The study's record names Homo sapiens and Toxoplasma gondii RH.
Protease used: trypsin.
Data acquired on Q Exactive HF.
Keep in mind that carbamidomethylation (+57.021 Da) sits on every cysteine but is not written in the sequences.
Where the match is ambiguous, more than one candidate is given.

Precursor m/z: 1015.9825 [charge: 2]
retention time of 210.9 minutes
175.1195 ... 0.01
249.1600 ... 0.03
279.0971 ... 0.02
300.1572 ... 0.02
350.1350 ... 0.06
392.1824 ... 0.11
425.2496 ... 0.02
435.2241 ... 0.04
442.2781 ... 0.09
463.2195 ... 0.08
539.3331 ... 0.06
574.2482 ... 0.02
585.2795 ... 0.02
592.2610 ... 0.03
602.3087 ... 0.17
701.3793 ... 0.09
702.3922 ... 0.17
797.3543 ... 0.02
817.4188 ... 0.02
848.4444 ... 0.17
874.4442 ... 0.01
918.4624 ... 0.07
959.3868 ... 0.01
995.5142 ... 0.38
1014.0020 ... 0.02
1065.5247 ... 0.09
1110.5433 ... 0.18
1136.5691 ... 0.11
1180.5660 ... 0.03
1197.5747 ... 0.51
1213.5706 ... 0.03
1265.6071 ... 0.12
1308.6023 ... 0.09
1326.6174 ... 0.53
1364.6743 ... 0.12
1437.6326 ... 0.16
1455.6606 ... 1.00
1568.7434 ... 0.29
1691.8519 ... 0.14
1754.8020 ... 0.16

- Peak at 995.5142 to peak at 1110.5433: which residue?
  The gap comes to 115.0291. The residue that fits is aspartate (D), residue mass 115.0269.

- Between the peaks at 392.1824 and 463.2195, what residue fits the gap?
  The observed gap, 71.0371, agrees with the residue mass of alanine (A), 71.0371.

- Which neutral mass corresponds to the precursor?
  Computed: 2029.950 Da. Method: (m/z − 1.00728) × 2.

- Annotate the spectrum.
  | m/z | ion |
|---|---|
| 175.1195 | y(1) +R |
| 442.2781 | y(4) +PVA |
| 602.3087 | y(5) +C |
| 701.3793 | y(6) +V |
| 848.4444 | y(7) +F |
| 995.5142 | y(8) +F |
| 1110.5433 | y(9) +D |
| 1197.5747 | y(10) +S |
| 1326.6174 | y(11) +E |
| 1455.6606 | y(12) +E |
| 1568.7434 | y(13) +I |
| 1754.8020 | y(15) +DA |
| 392.1824 | b(3) +IYD |
| 463.2195 | b(4) +A |
| 425.2496 | y(4)-NH3 |
| 585.2795 | y(5)-NH3 |
| 1308.6023 | y(11)-H2O |
| 249.1600 | a(2) |
| 435.2241 | a(4) |
| 279.0971 | int YD |
| 300.1572 | int DAI |
| 350.1350 | int YDA |

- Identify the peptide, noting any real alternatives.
  IYDAIEESDFFVCPVAR (99%)

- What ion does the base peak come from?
  m/z 1455.6606 is due to y(12), that is, the last 12 residues (EESDFFVCPVAR), charge 1+.

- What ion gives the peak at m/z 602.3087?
  The peak at m/z 602.3087 is y(5): the last 5 residues (CPVAR), charge 1+.

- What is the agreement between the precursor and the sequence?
  The theoretical m/z is 1015.9800, which gives an error of +2.4 ppm.